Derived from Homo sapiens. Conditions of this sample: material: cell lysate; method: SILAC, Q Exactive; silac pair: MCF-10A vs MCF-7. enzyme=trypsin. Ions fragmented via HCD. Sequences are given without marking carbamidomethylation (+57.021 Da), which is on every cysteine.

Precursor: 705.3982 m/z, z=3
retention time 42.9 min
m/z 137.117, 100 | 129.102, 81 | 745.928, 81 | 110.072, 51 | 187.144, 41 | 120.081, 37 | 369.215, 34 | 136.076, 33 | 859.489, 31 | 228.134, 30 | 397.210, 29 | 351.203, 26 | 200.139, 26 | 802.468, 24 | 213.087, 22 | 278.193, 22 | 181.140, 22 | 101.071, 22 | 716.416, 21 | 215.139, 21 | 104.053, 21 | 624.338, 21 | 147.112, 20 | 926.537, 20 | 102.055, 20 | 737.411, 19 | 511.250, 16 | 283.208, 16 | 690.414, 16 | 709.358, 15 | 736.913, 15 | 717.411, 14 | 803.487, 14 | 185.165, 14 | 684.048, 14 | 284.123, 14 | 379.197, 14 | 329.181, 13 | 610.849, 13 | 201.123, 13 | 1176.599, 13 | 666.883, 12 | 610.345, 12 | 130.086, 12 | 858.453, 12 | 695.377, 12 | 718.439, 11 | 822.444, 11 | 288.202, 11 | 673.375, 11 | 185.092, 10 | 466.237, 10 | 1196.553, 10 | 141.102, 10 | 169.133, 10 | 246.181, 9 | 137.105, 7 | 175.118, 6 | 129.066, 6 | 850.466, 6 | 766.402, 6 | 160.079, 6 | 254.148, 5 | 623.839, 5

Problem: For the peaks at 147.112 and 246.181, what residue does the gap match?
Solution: The two peaks differ by 99.069; this matches valine (V), residue mass 99.068.

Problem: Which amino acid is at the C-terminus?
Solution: The residue is lysine (K).

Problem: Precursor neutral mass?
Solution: It is 2113.173 Da, since (m/z − 1.00728) × 3 gives that value.

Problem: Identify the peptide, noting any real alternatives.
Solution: [-17.0265]-QATINIGTIGHVAHGKSTVVK
Match probability: 99%

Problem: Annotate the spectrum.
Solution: 147.112 y1 | 246.181 y2 | 718.439 y7 | 926.537 y9 | 610.345 y12++ | 666.883 y13++ | 717.411 y14++ | 745.928 y15++ | 802.468 y16++ | 859.489 y17++ | 284.123 b3 | 397.210 b4 | 511.250 b5 | 624.338 b6 | 129.102 y1-H2O | 130.086 y1-NH3 | 215.139 y4-NH3++ | 736.913 y15-H2O++ | 737.411 y15-NH3++ | 379.197 b4-H2O | 369.215 a4 | 329.181 internal TIN | 101.071 Q immonium | 110.072 H immonium | 610.849 y12++ iso1

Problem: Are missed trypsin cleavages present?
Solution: Cleavage did not occur after K16; the total is 1.